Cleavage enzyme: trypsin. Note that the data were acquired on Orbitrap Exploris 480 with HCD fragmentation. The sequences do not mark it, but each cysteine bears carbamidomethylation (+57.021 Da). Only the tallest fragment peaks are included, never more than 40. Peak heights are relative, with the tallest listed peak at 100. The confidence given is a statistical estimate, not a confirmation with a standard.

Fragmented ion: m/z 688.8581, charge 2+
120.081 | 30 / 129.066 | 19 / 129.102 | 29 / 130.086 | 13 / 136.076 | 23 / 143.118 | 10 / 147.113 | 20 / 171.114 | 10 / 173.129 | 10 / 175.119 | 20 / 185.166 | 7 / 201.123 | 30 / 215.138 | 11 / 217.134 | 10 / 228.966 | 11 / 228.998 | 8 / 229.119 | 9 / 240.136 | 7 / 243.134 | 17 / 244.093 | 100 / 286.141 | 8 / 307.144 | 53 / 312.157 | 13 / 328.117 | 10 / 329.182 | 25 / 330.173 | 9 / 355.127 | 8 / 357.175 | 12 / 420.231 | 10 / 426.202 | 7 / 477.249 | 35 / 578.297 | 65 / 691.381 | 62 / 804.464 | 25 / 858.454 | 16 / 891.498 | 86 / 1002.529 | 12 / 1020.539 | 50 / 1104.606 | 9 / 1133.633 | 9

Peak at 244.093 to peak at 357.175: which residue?
The match is leucine or isoleucine (L/I): gap 113.082, residue mass 113.084.

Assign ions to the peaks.
147.113 y1; 307.144 y2; 420.231 y3; 477.249 y4; 578.297 y5; 691.381 y6; 804.464 y7; 891.498 y8; 1020.539 y9; 1133.633 y10; 129.066 b2; 244.093 b3; 357.175 b4; 129.102 y1-H2O; 130.086 y1-NH3; 1002.529 y9-H2O; 329.182 a4; 143.118 internal GL-CO; 171.114 internal GL; 173.129 internal SI-CO; 201.123 internal SI; 215.138 internal IT; 229.119 internal DL; 243.134 internal LE; 286.141 internal GDL

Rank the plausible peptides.
AGDLESIITGLCK, probability 99%

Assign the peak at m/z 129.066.
Assignment for m/z 129.066: b2, i.e. the first 2 residues (AG), charge 1+.

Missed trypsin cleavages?
Zero.